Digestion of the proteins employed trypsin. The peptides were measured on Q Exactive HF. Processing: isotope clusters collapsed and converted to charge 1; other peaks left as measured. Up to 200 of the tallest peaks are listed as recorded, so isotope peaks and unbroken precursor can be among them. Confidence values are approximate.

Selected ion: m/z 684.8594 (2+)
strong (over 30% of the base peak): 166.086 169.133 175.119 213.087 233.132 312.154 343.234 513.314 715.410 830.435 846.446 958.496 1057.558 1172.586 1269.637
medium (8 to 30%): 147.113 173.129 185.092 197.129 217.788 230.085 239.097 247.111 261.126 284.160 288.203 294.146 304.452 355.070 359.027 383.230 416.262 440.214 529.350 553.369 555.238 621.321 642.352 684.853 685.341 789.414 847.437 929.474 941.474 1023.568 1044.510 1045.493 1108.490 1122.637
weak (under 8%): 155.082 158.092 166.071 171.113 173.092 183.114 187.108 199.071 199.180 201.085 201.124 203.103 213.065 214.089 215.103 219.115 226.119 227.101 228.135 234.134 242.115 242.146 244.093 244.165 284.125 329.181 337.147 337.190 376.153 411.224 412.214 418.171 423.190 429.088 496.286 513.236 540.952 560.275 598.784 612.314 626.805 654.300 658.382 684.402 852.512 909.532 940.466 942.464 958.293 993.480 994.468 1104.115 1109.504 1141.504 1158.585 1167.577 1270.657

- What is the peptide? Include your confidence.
  1. VPDVQDGELQLR (99%)

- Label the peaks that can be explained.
  158.092 (y1-NH3); 169.133 (a2); 175.119 (y1); 185.092 (int PD-CO); 187.108 (int DV-CO); 197.129 (b2); 213.087 (int PD); 214.089 (int PD 13C); 215.103 (int DV); 228.135 (int VQ); 244.093 (int QD); 284.160 (a3); 288.203 (y2); 294.146 (b3-H2O); 312.154 (b3); 383.230 (a4); 411.224 (b4); 416.262 (y3); 440.214 (int PDVQ); 529.350 (y4); 555.238 (int PDVQD); 626.805 (y11-NH3 2+); 658.382 (y5); 715.410 (y6); 830.435 (y7); 941.474 (y8-NH3); 958.496 (y8); 1057.558 (y9); 1172.586 (y10); 1269.637 (y11)

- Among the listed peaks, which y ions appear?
  y1, y2, y3, y4, y5, y6, y7, y8, y9, y10 and y11.

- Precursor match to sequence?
  The calculated m/z is 684.8595, so the error is -0.2 ppm.